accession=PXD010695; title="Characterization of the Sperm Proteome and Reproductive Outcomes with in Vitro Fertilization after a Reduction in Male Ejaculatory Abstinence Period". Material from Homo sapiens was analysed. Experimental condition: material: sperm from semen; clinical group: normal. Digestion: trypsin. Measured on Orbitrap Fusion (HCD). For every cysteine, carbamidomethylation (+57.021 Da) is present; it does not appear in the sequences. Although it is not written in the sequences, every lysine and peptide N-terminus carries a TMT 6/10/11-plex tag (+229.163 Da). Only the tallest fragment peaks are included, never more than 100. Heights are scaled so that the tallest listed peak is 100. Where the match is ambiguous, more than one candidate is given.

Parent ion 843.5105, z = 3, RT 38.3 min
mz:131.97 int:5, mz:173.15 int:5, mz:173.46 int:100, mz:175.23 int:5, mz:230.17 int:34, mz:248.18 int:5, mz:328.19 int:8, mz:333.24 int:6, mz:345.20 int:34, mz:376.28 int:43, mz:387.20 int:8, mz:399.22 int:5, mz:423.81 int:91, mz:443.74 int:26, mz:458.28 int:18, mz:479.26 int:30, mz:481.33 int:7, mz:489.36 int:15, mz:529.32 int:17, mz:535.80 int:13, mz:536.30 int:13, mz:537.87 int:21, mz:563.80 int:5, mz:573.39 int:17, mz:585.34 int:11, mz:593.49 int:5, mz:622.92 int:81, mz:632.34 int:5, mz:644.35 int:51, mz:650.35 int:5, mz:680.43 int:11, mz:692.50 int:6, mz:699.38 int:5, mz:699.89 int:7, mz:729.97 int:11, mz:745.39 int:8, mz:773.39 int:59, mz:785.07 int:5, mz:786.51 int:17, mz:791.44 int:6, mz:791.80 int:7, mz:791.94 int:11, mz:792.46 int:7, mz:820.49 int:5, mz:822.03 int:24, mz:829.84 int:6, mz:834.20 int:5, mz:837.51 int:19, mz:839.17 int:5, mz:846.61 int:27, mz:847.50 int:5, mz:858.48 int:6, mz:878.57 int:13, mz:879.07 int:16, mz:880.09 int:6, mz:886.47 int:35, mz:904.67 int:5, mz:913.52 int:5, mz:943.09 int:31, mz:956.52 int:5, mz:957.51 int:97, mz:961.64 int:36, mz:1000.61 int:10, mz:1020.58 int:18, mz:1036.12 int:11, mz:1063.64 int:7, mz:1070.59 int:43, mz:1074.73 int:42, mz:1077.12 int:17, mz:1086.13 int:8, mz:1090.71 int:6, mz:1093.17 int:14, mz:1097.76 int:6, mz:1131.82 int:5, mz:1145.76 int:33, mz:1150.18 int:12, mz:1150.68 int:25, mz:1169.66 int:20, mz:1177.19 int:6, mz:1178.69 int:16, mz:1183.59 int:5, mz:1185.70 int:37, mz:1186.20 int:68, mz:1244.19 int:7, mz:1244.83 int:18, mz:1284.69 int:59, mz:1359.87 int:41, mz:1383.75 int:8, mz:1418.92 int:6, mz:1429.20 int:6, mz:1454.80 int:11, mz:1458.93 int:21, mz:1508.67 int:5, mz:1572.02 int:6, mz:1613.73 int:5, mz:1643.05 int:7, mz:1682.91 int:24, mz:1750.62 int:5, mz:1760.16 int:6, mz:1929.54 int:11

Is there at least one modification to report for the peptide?
No reportable modification.

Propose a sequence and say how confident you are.
1. DLADELALVDVALDKLK [near certain, 99%]

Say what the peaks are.
230.17 tag ion; 328.19 internal LVD; 345.20 b1; 376.28 y1; 399.22 internal ALVD; 423.81 y3^2; 458.28 b2; 481.33 y4^2; 489.36 y2; 529.32 b3; 537.87 y5^2; 573.39 y6^2; 622.92 y7^2; 644.35 b4; 680.43 y8^2; 729.97 y9^2; 745.39 a5; 773.39 b5; 786.51 y10^2; 822.03 y11^2; 837.51 precursor-18^3; 846.61 y3; 858.48 a6; 878.57 y12^2; 879.07 y12^2+i; 886.47 b6; 943.09 y13^2; 957.51 b7; 961.64 y4; 1000.61 y14^2; 1020.58 b15^2; 1036.12 y15^2; 1070.59 b8; 1074.73 y5; 1077.12 b16^2; 1145.76 y6; 1169.66 b9; 1244.83 y7; 1284.69 b10; 1359.87 y8; 1383.75 b11; 1454.80 b12; 1458.93 y9; 1572.02 y10; 1643.05 y11; 1682.91 b14

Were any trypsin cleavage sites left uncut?
Missed sites: 1, after K15.

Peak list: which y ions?
y1, y2, y3, y4, y5, y6, y7, y8, y9, y10, y11, y12, y13, y14 and y15.

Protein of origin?
L-lactate dehydrogenase C chain (LDHC, P07864), residues 43 to 59.

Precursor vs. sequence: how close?
Compared with the calculated m/z (843.5100), the error amounts to +0.6 ppm.